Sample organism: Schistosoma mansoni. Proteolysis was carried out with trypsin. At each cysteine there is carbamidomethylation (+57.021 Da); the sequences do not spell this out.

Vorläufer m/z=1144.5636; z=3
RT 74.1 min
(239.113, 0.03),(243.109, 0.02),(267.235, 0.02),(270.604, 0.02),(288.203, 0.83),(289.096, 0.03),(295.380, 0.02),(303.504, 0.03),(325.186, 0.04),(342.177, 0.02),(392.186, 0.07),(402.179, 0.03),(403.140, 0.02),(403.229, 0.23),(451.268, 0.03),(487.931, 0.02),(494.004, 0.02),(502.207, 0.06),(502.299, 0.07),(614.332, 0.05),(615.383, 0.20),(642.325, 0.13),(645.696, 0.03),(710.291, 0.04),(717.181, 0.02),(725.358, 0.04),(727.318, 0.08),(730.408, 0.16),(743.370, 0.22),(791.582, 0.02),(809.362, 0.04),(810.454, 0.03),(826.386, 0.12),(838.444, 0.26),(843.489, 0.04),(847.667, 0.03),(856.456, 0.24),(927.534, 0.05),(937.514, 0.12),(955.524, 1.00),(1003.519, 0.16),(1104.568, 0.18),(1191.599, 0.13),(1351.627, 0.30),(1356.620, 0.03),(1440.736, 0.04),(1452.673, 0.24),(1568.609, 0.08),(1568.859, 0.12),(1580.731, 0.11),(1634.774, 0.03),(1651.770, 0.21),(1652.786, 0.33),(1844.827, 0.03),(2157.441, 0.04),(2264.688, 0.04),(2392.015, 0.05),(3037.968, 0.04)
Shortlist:
1. DLIYHTLVPNLCQNVAQTCSTCIDLVDLR [99%]
Mods: only the fixed ones | Formula: C146H239N41O48S3 | Calculated mass: 3430.6683 Da | Error: +0.2 ppm | Bond coverage: 17 of 28 | Neutral mass: 3430.669 Da
Fragment annotation: 239.113 is internal HT | 243.109 is internal QN | 288.203 is y2 | 289.096 is internal CQ | 325.186 is internal PNL | 342.177 is internal QNV | 402.179 is internal YHT | 403.140 is internal CQN | 403.229 is y3 | 451.268 is internal HTLV | 502.207 is internal CQNV | 502.299 is y4 | 614.332 is a5 | 615.383 is y5 | 642.325 is b5 | 725.358 is b6-H2O | 727.318 is internal PNLCQN | 730.408 is y6 | 743.370 is b6 | 826.386 is y14^2+ | 838.444 is b7-H2O | 843.489 is y7 | 856.456 is b7 | 937.514 is b8-H2O | 955.524 is b8 | 1003.519 is y8 | 1104.568 is y9 | 1191.599 is y10 | 1351.627 is y11 | 1452.673 is y12 | 1580.731 is y13 | 1651.770 is y14 | 1652.786 is y14 isotope